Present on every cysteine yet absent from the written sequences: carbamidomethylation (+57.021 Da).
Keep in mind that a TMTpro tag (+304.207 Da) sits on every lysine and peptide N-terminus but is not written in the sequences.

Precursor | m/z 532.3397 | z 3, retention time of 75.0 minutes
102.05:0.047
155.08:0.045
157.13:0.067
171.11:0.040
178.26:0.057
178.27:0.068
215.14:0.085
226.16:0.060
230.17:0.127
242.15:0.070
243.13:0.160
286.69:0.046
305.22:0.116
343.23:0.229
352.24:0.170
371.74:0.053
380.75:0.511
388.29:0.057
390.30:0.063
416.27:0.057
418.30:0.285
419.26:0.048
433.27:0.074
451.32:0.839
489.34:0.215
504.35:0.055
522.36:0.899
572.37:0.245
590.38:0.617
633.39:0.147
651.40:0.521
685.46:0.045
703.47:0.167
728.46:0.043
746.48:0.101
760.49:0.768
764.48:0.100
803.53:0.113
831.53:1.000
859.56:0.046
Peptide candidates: {"LATLGALEAK": 0.99}
Precursor error: +1.4 ppm
Explained intensity: 80%
Protein match: Ectonucleoside triphosphate diphosphohydrolase 5 (Entpd5, Q9WUZ9)
Position in protein: 251-260
Species: Mus musculus
Order not shown by the fragments: none
Peak identities: 831.53: b6; 522.36: y2; 451.32: y1; 760.49: b5; 590.38: b3; 651.40: y3; 418.30: b1; 572.37: b3-18; 489.34: b2; 703.47: b4; 243.13: internal LE; 633.39: y3-18; 305.22: tag ion; 803.53: a6; 746.48: y4-18; 764.48: y4; 215.14: internal TL; 242.15: internal LGA; 390.30: a1; 226.16: y1^2; 504.35: y2-18; 102.05: immonium E; 685.46: b4-18; 171.11: internal LG

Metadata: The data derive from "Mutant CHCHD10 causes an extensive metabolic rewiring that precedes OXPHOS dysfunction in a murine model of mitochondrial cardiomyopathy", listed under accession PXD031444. The origin of the sample is Mus musculus. Experimental condition: material: heart. The proteins were cleaved with trypsin. Instrument used: Orbitrap Fusion Lumos. Fragmentation used: HCD.